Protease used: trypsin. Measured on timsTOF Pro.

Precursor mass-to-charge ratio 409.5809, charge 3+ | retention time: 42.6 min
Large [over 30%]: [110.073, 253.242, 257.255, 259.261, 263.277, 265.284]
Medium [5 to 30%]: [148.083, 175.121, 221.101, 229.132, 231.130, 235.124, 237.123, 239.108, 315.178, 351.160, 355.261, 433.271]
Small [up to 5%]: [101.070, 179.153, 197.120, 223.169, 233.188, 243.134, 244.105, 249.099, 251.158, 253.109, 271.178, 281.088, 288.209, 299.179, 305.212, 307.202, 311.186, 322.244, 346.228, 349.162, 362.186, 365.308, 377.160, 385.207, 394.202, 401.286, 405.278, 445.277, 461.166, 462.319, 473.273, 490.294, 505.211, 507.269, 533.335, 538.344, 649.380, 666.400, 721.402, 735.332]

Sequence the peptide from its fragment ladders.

Precursor (3+) at m/z 409.5809: neutral mass 1225.721 Da.

Starting from water plus a proton (19.018), the y series reads from the C-terminus:
y1 175.121: +156.103 = R
y3 401.286: +226.165 = maybe L/I + L/I
y4 538.344: +137.058 = H
y5 666.400: +128.056 = Q
From the last y ion up to MH+: 560.33 = maybe Q + Q, after taking off the terminal +304.21

The b-ion series, read from the N-terminus, with a start of 1.007 (one proton):
b1 433.271: +432.264 = Q with the terminal +304.21
b2 490.294: +57.023 = G

Joining the ladders at b 490.294 and y 666.400: 71.04 = A

Combined: [+304.2071]-QGAQH<226.165>R. These steps give only the mass of each gap.

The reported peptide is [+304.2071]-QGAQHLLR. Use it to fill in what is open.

The gap of 226.165 is LL, calculated 226.168.
The peptide's calculated mass is 1225.722 Da.

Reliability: 0.99
Peaks accounted for:
ion	m/z
Imm-Q	101.070
Imm-H	110.073
y1	175.121
y2-NH3	271.178
intact tag	305.212
y3	401.286
a1	405.278
b1	433.271
b2-NH3	473.273
b2	490.294
a3	533.335
y4	538.344
y5-NH3	649.380
y5	666.400